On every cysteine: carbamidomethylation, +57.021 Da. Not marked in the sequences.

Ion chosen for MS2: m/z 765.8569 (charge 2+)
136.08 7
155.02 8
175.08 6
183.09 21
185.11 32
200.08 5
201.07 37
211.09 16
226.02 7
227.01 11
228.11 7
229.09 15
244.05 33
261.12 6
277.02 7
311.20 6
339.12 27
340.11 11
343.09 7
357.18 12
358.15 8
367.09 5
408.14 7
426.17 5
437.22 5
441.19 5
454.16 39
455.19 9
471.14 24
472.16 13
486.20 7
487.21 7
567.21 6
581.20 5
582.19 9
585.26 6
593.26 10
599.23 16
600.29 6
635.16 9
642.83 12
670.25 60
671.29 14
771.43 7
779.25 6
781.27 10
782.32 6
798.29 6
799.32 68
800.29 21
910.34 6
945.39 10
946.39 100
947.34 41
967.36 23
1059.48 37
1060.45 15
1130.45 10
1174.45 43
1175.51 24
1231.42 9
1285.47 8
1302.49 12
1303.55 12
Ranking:
#1 EVQDLFEAQGNDR(+10.01) | 99%
Calculated monoisotopic mass: 1529.6986 Da; Intensity explained: 70%; Bonds covered: 10 of 12; Taxon: Homo sapiens; Order not fixed by the main ion series: E1-V2, G10-N11
Annotation:
136.08 7 unknown
155.02 8 unknown
175.08 6 unknown
183.09 21 unknown
185.11 32 y1
200.08 5 unknown
201.07 37 a2
211.09 16 b2-H2O
226.02 7 unknown
227.01 11 unknown
228.11 7 unknown
229.09 15 b2
244.05 33 unknown
261.12 6 unknown
277.02 7 unknown
311.20 6 unknown
339.12 27 b3-H2O
340.11 11 unknown
343.09 7 unknown
357.18 12 b3
358.15 8 unknown
367.09 5 unknown
408.14 7 unknown
426.17 5 unknown
437.22 5 unknown
441.19 5 unknown
454.16 39 b4-H2O
455.19 9 unknown
471.14 24 y4
472.16 13 b4
486.20 7 unknown
487.21 7 unknown
567.21 6 b5-H2O
581.20 5 y5-H2O
582.19 9 y5-NH3
585.26 6 b5
593.26 10 unknown
599.23 16 y5
600.29 6 y5 isotope
635.16 9 unknown
642.83 12 y11-H2O++
670.25 60 y6
671.29 14 y6 isotope
771.43 7 unknown
779.25 6 unknown
781.27 10 y7-H2O
782.32 6 unknown
798.29 6 unknown
799.32 68 y7
800.29 21 y7 isotope
910.34 6 unknown
945.39 10 unknown
946.39 100 y8
947.34 41 y8 isotope
967.36 23 unknown
1059.48 37 y9
1060.45 15 unknown
1130.45 10 unknown
1174.45 43 y10
1175.51 24 y10 isotope
1231.42 9 b11
1285.47 8 y11-NH3
1302.49 12 y11
1303.55 12 y11 isotope

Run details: Sampled organism(s): Homo sapiens. Run on Orbitrap Fusion. The fragment scans are low resolution (about ±0.5 m/z).